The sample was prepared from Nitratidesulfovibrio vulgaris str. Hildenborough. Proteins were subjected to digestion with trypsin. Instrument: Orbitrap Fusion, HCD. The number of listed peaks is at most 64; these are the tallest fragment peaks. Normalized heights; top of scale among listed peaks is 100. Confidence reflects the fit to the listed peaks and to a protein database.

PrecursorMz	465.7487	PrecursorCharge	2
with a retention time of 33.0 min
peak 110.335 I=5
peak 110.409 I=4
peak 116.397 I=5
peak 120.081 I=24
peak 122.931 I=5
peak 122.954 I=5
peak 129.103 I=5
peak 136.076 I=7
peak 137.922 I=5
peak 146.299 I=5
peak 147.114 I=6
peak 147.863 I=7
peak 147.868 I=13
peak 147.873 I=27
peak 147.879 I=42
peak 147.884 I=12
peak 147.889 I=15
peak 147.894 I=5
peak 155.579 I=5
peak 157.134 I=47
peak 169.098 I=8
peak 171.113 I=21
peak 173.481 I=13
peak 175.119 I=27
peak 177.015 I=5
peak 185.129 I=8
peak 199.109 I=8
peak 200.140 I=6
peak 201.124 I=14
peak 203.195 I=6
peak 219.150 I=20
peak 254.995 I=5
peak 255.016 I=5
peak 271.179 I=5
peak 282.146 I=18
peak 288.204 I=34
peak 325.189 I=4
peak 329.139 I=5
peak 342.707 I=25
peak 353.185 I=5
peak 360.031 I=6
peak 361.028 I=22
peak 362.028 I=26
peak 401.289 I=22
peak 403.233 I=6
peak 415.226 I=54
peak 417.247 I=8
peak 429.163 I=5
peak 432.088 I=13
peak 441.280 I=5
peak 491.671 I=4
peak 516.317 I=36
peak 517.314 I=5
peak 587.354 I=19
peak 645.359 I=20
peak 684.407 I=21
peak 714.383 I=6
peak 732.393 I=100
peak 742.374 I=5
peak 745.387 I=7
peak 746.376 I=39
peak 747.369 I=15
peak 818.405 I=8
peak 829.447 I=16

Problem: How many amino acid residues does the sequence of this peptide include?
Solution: It has 8 residues.

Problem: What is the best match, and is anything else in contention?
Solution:
1) TPSEDLLR (confidence 0.99)

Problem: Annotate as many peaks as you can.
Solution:
171.113 → a2
175.119 → y1
199.109 → b2
271.179 → y2-NH3
288.204 → y2
401.289 → y3
415.226 → y7++
429.163 → internal PSED
516.317 → y4
645.359 → y5
714.383 → y6-H2O
732.393 → y6
829.447 → y7

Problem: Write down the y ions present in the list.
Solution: y1, y2, y3, y4, y5, y6 and y7.

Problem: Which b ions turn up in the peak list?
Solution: b2.

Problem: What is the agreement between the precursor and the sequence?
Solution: Compared with the calculated m/z (465.7482), the error amounts to +1.1 ppm.

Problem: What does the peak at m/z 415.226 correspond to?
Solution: The peak at m/z 415.226 is the ion y7++, which here means the last 7 residues (PSEDLLR), charge 2+.